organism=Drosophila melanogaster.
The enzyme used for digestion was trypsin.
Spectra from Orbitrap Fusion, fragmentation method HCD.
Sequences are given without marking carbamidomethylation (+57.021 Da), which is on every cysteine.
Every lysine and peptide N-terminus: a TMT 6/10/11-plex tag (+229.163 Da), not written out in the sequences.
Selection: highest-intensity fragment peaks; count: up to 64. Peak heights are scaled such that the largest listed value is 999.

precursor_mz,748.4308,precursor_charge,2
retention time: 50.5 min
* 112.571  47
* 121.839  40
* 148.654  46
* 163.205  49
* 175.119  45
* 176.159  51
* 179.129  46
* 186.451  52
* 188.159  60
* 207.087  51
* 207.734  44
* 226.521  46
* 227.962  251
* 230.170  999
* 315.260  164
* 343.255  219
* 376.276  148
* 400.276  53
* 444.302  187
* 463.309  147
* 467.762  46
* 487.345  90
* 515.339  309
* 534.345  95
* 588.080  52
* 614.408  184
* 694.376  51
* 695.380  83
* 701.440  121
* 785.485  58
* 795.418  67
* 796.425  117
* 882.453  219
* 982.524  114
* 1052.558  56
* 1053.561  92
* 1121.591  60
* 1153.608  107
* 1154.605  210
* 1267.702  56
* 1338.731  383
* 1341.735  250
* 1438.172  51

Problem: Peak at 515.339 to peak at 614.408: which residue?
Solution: The step is 99.069; valine (V) has residue mass 99.068 and matches it.

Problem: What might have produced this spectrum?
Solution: LTAVSTCASK (0.99)

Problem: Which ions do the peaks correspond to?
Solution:
* 230.170 = whole tag
* 315.260 = a1
* 343.255 = b1
* 376.276 = y1
* 444.302 = b2
* 463.309 = y2
* 487.345 = a3
* 515.339 = b3
* 534.345 = y3
* 614.408 = b4
* 694.376 = y4
* 701.440 = b5
* 795.418 = y5
* 882.453 = y6
* 1052.558 = y8
* 1153.608 = y9

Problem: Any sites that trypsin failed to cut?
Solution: None present.

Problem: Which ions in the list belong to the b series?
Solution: b1, b2, b3, b4 and b5.